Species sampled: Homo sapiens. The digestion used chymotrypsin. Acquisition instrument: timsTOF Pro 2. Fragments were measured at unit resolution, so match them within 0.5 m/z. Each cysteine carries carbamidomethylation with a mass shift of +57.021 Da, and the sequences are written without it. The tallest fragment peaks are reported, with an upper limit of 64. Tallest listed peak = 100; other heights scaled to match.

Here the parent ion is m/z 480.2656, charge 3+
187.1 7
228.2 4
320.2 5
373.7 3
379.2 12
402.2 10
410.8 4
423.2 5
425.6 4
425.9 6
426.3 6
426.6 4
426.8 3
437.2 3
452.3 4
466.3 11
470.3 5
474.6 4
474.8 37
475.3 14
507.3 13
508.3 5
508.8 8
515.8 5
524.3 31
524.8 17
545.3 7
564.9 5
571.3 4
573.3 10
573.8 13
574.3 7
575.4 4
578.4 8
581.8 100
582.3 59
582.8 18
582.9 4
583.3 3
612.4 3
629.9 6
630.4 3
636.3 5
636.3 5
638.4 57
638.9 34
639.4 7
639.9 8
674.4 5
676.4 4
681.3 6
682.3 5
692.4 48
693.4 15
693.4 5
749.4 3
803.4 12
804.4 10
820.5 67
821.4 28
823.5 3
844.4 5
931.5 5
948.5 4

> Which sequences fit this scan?
1. YLDVKQNAKGRF 99%

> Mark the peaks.
379.2 is y3, 507.3 is y4, 578.4 is y5, 692.4 is y6, 820.5 is y7, 410.8 is y7++, 948.5 is y8, 474.8 is y8++, 524.3 is y9++, 581.8 is y10++, 638.4 is y11++, 803.4 is y7-NH3, 508.3 is y4 13C, 693.4 is y6 13C, 821.4 is y7 13C

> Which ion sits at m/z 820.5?
mz=820.5; ion=y7; description=the last 7 residues (QNAKGRF), charge 1+

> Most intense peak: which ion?
m/z 581.8 is y10++: the last 10 residues (DVKQNAKGRF), charge 2+.